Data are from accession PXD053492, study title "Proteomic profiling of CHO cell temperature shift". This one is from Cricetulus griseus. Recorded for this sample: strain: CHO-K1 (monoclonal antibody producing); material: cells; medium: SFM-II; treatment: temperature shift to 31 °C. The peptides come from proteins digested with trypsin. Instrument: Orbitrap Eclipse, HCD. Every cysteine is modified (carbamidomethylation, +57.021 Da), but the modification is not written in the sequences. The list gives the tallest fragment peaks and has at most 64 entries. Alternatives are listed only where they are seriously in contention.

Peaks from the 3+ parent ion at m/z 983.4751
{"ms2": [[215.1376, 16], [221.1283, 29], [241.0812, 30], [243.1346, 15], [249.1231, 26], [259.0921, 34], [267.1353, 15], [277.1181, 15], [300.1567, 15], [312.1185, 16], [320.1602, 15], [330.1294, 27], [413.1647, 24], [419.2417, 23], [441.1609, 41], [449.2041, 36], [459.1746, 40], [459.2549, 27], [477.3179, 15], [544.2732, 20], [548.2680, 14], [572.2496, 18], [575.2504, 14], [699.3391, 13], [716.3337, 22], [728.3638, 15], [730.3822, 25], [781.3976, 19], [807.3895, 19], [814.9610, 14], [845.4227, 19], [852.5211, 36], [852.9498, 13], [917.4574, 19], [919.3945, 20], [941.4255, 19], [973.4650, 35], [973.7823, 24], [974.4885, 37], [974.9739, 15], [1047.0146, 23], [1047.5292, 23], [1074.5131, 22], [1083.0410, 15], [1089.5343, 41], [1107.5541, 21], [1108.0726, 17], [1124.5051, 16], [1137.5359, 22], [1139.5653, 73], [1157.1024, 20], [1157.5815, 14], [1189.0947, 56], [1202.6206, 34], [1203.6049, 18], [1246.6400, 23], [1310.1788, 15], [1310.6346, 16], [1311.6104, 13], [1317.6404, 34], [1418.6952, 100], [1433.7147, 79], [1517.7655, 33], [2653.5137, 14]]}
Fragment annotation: y13 at 1433.7147 | y21++ at 1139.5653 | y22++ at 1189.0947 | b4-H2O at 441.1609 | b4 at 459.1746 | y9 at 973.4650 | b3 at 330.1294 | y7 at 730.3822 | y19++ at 1047.0146 | y10 at 1074.5131 | y21-CH4SO++ at 1107.5541 | y22-CH4SO++ at 1157.1024 | y8 at 845.4227 | y14++ at 781.3976 | b5 at 572.2496 | b3-H2O at 312.1185 | y24++ at 1310.1788
Peptide call: EAEEIVNAM[+15.9949]IEAAKPVYTQDCPLAAAK
Confidence: probable, 85%
Chemical formula: C127H206N32O44S2
Calculated monoisotopic mass: 2947.4307 Da
Matched intensity: 34%
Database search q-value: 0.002
Protein's organism: Cricetulus griseus
Neutral mass: 2947.403 Da
Order not shown by the fragments: E1-E3, N7-A8, M9-A13, P15-Y17, C21-K27
Further peaks fit a co-eluting peptide: TFAEVTDLDNEVNVMLR [z=2] - b2 at 249.1231 | b3 at 320.1602 | y3 at 419.2417 | b4 at 449.2041 | b5 at 548.2680 | y9 at 1089.5343 | y10 at 1202.6206 | y11 at 1317.6404 | y12 at 1418.6952 | y13 at 1517.7655